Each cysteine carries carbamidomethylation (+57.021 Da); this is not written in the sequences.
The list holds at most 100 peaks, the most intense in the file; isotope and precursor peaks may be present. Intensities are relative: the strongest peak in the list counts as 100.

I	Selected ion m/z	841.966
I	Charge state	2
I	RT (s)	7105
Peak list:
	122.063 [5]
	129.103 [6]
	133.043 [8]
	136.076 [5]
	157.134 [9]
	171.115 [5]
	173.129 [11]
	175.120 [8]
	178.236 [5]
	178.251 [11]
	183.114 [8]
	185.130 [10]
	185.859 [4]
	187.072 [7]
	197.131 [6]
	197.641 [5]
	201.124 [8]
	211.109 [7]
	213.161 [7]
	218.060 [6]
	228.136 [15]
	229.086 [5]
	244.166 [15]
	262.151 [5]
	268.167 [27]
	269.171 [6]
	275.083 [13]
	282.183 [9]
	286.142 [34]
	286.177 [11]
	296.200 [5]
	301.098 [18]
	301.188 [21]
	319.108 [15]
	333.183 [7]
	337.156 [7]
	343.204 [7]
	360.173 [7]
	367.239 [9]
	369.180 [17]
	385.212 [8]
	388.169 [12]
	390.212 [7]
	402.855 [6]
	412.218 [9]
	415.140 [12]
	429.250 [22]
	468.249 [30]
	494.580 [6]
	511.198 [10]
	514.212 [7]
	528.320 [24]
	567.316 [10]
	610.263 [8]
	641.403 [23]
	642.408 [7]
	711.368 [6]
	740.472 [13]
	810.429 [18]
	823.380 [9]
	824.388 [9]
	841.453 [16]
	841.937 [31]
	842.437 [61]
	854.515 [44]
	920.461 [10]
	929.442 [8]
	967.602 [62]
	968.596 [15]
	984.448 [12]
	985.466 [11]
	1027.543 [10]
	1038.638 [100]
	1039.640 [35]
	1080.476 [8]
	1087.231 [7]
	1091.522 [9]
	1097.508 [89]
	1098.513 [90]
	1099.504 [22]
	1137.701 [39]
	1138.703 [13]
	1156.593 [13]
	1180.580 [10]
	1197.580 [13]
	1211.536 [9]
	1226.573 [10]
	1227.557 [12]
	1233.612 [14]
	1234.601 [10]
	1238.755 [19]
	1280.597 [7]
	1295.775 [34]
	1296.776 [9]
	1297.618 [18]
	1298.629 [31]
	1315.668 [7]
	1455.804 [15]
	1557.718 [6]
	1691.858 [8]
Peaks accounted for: 244.17: y2 +PK, 301.19: y3 +G, 429.25: y4 +Q, 528.32: y5 +V, 641.40: y6 +I, 740.47: y7 +V, 854.52: y8 +N, 967.60: y9 +L, 1038.64: y10 +A, 1137.70: y11 +V, 1238.76: y12 +T, 1295.78: y13 +G, 1455.80: y14 +C, 228.14: b2 +LN, 388.17: b3 +C, 129.10: y1-H2O, 412.22: y4-NH3, 211.11: b2-NH3, 360.17: a3, 301.10: internal CGT-H2O, 319.11: internal CGT, 133.04: imm(C(cam)), 642.41: y6 M+1, 1039.64: y10 M+1, 1138.70: y11 M+1, 1296.78: y13 M+1
Peptide candidates:
- LNCGTVALNVIVQGPK | 0.99
Elemental formula: C73H127N21O22S | Intensity explained: 37% | Cleavages seen: 13 of 15 | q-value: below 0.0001 | Protein: Insulin-degrading enzyme (CELE_F44E7.4, O16249) | Protein positions: 881-896 | Taxon: Caenorhabditis elegans | Order not shown by the fragments: L1-N2, P15-K16

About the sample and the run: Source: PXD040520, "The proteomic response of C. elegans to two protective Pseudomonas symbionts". The sample analysed here came from Caenorhabditis elegans. The sample: material: whole body; genotype: wild type; treatment: Pseudomonas lurida MYb11; time: 12 h post L4 (young adult); medium: peptone-free medium plates. Protease for the digest: trypsin. Instrument: Orbitrap Fusion Lumos (fragmentation by HCD).